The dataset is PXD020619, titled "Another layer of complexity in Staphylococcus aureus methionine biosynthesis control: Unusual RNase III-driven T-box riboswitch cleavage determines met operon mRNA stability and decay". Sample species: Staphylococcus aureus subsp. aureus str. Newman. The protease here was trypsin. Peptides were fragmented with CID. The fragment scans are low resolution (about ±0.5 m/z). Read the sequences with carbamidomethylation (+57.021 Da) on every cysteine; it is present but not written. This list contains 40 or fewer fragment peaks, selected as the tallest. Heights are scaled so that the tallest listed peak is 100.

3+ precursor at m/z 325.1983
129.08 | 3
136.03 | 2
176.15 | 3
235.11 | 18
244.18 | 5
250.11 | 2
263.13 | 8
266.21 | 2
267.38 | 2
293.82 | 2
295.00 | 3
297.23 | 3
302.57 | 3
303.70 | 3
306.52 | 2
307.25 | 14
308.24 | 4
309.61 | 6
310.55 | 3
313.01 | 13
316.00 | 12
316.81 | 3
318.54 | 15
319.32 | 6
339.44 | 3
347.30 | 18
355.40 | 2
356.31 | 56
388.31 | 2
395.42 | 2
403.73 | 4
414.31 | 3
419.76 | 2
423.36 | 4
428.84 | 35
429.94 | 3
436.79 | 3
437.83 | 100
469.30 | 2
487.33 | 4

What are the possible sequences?
VYSHVLKK
How sure: 99%

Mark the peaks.
y3 = 388.31 | y5^2 = 313.01 | y6^2 = 356.31 | y7^2 = 437.83 | b2 = 263.13 | y6-H2O^2 = 347.30 | y7-H2O^2 = 428.84 | a2 or b4-H2O^2 = 235.11 | imm(Y) = 136.03